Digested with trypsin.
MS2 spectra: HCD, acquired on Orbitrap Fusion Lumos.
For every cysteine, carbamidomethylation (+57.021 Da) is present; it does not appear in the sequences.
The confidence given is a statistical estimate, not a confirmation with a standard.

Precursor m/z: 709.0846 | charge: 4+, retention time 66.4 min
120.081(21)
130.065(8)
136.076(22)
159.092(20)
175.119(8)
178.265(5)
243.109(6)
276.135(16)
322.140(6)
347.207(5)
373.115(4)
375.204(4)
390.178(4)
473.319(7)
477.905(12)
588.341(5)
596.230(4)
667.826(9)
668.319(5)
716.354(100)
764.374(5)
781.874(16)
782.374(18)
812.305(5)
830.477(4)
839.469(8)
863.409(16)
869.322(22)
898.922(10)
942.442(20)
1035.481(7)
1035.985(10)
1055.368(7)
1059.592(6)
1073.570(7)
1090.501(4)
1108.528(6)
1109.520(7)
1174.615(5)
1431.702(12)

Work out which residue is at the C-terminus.
It is arginine (R).

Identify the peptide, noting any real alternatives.
AGFVGGQFWSAYMPCDTQNKDAVKR, probability 0.99

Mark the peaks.
Imm-F (120.081), Imm-Y (136.076), Imm-W (159.092), y1 (175.119), internal QN (243.109), b3 (276.135), internal SAY (322.140), a4 (347.207), internal PCD (373.115), b4 (375.204), internal GGQF (390.178), y4 (473.319), y12 3+ (477.905), y5 (588.341), y11 2+ (667.826), y12 2+ (716.354), b8 (764.374), y13 2+ (781.874), y19 3+ (782.374), y7 (830.477), y14 2+ (863.409), y15 2+ (898.922), y16 2+ (942.442), y17 2+ (1035.481), y17 2+ M+1 (1035.985), y9 (1059.592), b11-H2O (1090.501), b11 (1108.528), y10 (1174.615), y12 (1431.702)
Probably co-isolated: ALRLDVGNFSWGSECCTR, 3+, precursor 709.99. Ions: y4 (596.230), y6 (812.305), b8 (839.469), y7 (869.322), b10 (1073.570)